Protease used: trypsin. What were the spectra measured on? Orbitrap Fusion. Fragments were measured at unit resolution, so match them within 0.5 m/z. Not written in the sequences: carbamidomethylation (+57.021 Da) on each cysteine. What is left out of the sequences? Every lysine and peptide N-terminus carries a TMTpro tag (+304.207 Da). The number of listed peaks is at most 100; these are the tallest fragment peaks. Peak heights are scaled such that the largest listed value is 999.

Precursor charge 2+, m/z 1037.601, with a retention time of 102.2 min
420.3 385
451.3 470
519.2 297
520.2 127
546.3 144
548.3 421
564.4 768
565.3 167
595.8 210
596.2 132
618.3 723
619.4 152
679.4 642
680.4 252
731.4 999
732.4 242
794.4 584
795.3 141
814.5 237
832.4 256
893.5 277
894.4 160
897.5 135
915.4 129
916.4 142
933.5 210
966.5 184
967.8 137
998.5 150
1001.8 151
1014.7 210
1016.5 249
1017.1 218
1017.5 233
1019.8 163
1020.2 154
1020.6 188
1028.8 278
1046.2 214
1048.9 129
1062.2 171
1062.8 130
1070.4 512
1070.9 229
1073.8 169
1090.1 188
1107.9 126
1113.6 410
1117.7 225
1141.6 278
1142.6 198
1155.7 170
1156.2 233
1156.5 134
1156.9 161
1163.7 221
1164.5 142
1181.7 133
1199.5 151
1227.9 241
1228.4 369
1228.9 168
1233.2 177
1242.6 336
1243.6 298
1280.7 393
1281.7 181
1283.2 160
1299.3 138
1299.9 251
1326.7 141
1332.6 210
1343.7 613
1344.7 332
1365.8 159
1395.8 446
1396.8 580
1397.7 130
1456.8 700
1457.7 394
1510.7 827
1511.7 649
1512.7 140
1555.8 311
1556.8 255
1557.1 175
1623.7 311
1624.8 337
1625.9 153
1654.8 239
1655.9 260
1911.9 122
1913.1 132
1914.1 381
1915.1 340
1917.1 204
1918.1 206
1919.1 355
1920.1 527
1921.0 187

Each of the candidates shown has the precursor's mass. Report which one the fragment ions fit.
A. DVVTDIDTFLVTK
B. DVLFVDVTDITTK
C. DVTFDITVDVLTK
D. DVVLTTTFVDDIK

Choose D, DVVLTTTFVDDIK. How many b and y ions match? 11 for A, 6 for B, 6 for C and 22 for D.

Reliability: secure, 99%
Identified fragments: 420.3 b1, 451.3 y1, 519.2 b2, 520.2 b2 iso1, 546.3 y2-H2O, 564.4 y2, 565.3 y2 iso1, 618.3 b3, 619.4 b3 iso1, 679.4 y3, 680.4 y3 iso1, 731.4 b4, 732.4 b4 iso1, 794.4 y4, 795.3 y4 iso1, 814.5 b5-H2O, 832.4 b5, 893.5 y5, 894.4 y5 iso1, 915.4 b6-H2O, 933.5 b6, 1016.5 b7-H2O, 1028.8 precursor-H2O^2+, 1141.6 y7, 1142.6 y7 iso1, 1163.7 b8-H2O, 1164.5 b8-H2O iso1, 1181.7 b8, 1242.6 y8, 1243.6 y8 iso1, 1280.7 b9, 1281.7 b9 iso1, 1326.7 y9-NH3, 1343.7 y9, 1344.7 y9 iso1, 1395.8 b10, 1456.8 y10, 1457.7 y10 iso1, 1510.7 b11, 1511.7 b11 iso1, 1555.8 y11, 1556.8 y11 iso1, 1623.7 b12, 1624.8 b12 iso1, 1654.8 y12, 1655.9 y12 iso1